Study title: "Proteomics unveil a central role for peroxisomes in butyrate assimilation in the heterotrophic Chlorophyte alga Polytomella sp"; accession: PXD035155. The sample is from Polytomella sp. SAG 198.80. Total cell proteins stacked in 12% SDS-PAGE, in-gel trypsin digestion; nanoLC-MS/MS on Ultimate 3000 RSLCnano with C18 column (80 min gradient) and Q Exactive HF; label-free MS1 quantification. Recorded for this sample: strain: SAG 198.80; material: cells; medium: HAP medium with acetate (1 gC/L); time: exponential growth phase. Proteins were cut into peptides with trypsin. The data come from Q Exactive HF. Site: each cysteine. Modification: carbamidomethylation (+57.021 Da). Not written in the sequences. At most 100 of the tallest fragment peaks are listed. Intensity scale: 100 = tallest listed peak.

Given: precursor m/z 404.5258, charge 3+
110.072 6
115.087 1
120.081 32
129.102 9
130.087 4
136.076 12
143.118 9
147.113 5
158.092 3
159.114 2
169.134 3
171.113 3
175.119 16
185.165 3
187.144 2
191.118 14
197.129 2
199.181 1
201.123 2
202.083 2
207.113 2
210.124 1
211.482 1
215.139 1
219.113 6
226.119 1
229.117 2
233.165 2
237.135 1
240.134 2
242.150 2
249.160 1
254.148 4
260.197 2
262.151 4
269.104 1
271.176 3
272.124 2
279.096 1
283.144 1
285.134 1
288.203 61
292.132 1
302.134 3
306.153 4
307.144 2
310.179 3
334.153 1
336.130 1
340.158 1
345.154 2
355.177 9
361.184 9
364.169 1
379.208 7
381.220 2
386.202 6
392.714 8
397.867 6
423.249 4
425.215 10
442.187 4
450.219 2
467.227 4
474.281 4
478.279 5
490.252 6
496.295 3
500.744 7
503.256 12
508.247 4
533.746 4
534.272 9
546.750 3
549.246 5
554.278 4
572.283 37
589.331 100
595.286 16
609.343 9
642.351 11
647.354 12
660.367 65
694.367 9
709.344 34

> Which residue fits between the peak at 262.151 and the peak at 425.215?
Between the peaks lies a gap of 163.064, matching tyrosine (Y), for which the residue mass is 163.063.

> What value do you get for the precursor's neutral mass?
The neutral mass is 1210.556 Da, from (m/z − 1.00728) × 3.

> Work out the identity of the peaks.
y1 +R = 175.119; y2 +S = 262.151; y3 +Y = 425.215; y4 +F = 572.283; y5 +H = 709.344; y5++ = 355.177; b2 +GI = 171.113; y1-NH3 = 158.092; y4-H2O = 554.278; b3-H2O = 210.124; a2 = 143.118; internal GGS = 202.083; immonium H = 110.072; immonium F = 120.081; immonium Y = 136.076

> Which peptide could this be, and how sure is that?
{"GIGGSMHFYSR": "almost certain"}

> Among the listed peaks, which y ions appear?
y1, y2, y3, y4 and y5.

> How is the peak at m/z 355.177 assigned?
Ion: y5++. m/z: 355.177. Corresponds to the last 5 residues (HFYSR), charge 2+.